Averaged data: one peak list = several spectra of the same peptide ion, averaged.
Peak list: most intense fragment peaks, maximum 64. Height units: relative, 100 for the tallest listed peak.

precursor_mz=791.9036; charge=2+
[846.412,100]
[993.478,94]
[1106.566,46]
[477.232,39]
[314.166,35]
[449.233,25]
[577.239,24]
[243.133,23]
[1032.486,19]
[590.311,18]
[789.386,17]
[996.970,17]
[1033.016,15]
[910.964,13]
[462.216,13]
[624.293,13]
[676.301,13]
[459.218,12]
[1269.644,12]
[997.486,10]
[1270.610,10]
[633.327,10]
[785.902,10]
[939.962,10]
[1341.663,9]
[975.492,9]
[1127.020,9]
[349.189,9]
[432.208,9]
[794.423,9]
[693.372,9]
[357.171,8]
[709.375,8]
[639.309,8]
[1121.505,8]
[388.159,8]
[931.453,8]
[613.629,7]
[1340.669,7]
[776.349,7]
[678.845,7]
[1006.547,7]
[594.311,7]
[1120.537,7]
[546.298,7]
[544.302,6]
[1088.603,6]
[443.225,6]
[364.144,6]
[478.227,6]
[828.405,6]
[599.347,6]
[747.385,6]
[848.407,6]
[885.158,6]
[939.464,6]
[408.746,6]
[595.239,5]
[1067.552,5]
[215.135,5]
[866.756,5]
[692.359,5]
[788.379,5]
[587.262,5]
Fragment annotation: 462.216 is y4, 577.239 is y5, 676.301 is y6, 789.386 is y7, 846.412 is y8, 993.478 is y9, 1106.566 is y10, 1269.644 is y11, 1340.669 is y12, 243.133 is b2, 314.166 is b3, 477.232 is b4, 590.311 is b5, 794.423 is b7, 1006.547 is b9, 828.405 is y8-H2O, 975.492 is y9-H2O, 459.218 is b4-H2O, 215.135 is a2, 449.233 is a4, 364.144 is internal EAY, 478.227 is b4 isotope, 1341.663 is y12 isotope
Interpretation: IEAYLFGLVDEDAK
ID confidence: 0.99
Mods: none
Intensity explained: 61%
Bonds covered: 9 of 13
Order taken from the database: I1-E2, E11-K14

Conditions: The sample originates from Zea mays. Fragment ions were generated by CID.